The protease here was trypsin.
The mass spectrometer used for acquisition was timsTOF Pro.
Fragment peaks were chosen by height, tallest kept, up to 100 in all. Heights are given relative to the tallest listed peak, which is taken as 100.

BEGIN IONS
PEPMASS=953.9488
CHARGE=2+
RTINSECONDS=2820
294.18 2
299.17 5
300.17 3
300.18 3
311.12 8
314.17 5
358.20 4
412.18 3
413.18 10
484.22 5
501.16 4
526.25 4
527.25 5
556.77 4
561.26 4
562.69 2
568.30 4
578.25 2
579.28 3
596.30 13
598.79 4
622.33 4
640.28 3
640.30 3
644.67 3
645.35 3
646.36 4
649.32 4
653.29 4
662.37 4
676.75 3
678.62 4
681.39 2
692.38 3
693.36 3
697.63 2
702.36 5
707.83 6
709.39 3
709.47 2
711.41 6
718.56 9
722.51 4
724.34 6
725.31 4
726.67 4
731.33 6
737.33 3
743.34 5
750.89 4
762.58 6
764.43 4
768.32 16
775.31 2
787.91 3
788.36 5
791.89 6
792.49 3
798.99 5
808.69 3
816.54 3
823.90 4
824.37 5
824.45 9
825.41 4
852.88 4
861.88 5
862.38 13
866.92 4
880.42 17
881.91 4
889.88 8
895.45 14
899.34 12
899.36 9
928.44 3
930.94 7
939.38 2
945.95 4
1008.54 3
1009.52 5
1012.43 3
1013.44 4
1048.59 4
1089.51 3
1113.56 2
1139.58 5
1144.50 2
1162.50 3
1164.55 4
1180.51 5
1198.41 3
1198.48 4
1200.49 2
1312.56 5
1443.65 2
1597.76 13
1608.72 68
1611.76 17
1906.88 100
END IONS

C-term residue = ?
Glutamate [E].

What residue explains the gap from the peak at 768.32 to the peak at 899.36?
The step is 131.04; methionine (M) has residue mass 131.04 and matches it.

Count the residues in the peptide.
Residue count: 17.

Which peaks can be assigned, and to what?
b3+ = 299.17, y2+ = 311.12, internal AEL = 314.17, internal NPAE = 412.18, internal PAELD = 526.25, b6-NH3+ = 579.28, b6+ = 596.30, y5+ = 653.29, a7+ = 681.39, b7+ = 709.39, y6+ = 768.32, y15-H2O++ = 852.88, y15++ = 861.88, b16++ = 880.42, b9+ = 895.45, y7+ = 899.36, b10+ = 1008.54, y8+ = 1012.43, b11+ = 1139.58, y10-H2O+ = 1180.51, y10+ = 1198.48, y14+ = 1608.72, prec+ = 1906.88

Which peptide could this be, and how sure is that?
LANPAELDALMDRDAYE [secure]